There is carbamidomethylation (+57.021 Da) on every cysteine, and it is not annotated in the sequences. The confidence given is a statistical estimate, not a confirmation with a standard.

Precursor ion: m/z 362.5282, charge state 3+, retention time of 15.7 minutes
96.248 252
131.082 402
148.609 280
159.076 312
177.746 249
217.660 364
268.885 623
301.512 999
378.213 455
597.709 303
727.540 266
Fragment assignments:
- 378.213: y6^2
- 159.076: b2 +SA
- 131.082: a2
Suggested sequence: SAATPPTERR
How sure: 0.60
Alternative assignments: none in contention
Measured neutral mass: 1084.563 Da

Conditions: This one is from Streptomyces peucetius subsp. caesius. Enzyme used for proteolysis: trypsin. Instrument: Q Exactive HF (fragmentation by HCD).